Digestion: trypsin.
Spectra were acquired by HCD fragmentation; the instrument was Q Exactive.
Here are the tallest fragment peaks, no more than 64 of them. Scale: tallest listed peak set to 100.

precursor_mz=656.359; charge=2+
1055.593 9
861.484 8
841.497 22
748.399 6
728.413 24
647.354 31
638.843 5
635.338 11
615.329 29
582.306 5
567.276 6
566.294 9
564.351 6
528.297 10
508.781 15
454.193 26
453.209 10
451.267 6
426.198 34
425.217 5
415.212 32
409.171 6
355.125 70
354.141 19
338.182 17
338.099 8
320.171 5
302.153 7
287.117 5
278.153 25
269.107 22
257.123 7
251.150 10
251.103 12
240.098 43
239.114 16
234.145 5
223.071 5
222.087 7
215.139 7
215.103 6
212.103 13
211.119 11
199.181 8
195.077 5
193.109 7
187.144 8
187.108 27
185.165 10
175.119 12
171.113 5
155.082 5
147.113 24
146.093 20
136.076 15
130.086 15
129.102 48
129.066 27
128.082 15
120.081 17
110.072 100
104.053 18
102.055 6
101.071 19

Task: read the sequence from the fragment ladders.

Precursor: m/z 656.359; charge: 2+; neutral mass: 1310.703 Da.

y series, read from the C-terminus, starting from water plus a proton (19.018):
y1 147.113: +128.095 = K
y2 278.153: +131.040 = M
y3 415.212: +137.059 = H
y4 528.297: +113.085 = L/I
y5 615.329: +87.032 = S
y6 728.413: +113.084 = L/I
y7 841.497: +113.084 = L/I
y9 1055.593: +214.096 = a gap, perhaps D + V
Delta mass, final y ion to intact peptide (MH+): 256.12 = tentatively Q + Q

Sequence with mass gaps: [256.12 Da][214.096 Da]LLSLHMK. Mass does not tell L from I, so L stands for either.

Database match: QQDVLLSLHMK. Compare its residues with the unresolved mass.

Gap 256.12 -> QQ (256.117)
Gap 214.096 -> DV (214.095)
The peptide's calculated mass is 1310.702 Da.

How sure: 99%
Assigned peaks:
| m/z | ion |
|---|---|
| 110.072 | imm H |
| 355.125 | b3-NH3 |
| 129.102 | y1-H2O |
| 240.098 | b2-NH3 |
| 415.212 | y3 |
| 647.354 | p-H2O²⁺ |
| 615.329 | y5 |
| 187.108 | internal-DV-CO |
| 454.193 | b4-NH3 |
| 278.153 | y2 |
| 147.113 | y1 |
| 728.413 | y6 |
| 841.497 | y7 |
| 269.107 | internal-HM |
| 354.141 | b3-H2O |
| 101.071 | a1 |
| 104.053 | imm M |
| 338.182 | internal-SLH |
| 239.114 | b2-H2O |
| 508.781 | b9-H2O²⁺ |
| 130.086 | y1-NH3 |
| 453.209 | b4-H2O |
| 528.297 | y4 |
| 251.150 | internal-LH |
| 1055.593 | y9 |
| 566.294 | b5-H2O |
| 257.123 | b2 |
| 451.267 | internal-LSLH |
| 567.276 | b5-NH3 |
| 215.103 | internal-DV |
| 320.171 | internal-SLH-H2O |